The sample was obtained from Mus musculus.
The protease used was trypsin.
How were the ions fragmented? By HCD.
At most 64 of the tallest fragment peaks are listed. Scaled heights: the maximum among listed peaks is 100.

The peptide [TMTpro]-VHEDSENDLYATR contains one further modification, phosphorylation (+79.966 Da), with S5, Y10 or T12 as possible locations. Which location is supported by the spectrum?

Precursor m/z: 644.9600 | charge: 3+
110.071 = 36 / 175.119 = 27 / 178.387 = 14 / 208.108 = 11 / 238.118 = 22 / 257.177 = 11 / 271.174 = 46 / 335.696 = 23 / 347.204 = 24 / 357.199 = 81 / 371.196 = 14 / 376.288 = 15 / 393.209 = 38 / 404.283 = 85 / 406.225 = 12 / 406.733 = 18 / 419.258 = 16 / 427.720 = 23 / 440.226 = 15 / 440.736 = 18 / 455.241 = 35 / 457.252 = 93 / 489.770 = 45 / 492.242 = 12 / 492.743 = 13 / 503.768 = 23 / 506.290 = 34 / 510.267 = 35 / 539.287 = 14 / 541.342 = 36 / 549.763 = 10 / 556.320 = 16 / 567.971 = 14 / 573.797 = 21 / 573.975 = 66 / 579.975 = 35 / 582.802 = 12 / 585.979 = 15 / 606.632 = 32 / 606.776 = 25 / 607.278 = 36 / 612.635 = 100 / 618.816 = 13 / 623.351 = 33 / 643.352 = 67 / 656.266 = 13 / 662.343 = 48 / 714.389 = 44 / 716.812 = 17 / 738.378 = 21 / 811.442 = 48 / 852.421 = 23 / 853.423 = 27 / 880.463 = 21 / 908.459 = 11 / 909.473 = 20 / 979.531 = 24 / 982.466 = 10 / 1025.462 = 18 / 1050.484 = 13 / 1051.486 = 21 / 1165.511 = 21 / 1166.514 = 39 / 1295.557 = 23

Putting the modification on S5 matches y4 at 510.267, y5 at 623.351 and y7 at 852.421; putting it on Y10 does not. The ions y3 at 347.204, y4 at 510.267 and y5 at 623.351 fit S5 and not T12. The modification sits at S5, so the peptide is [TMTpro]-VHEDS[Phospho]ENDLYATR.

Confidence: 0.99
Fragment ions: 404.283 = b1, 271.174 = b2 2+, 393.209 = b4 2+, 541.342 = b2, 110.071 = imm. H, 607.278 = b8-H3PO4 2+ isotope, 510.267 = y4, 623.351 = y5, 175.119 = y1, 606.776 = b8-H3PO4 2+, 347.204 = y3, 427.720 = b5-H3PO4 2+, 335.696 = b3 2+, 852.421 = y7, 738.378 = y6, 1165.511 = y10-H3PO4, 376.288 = a1, 1050.484 = y9-H3PO4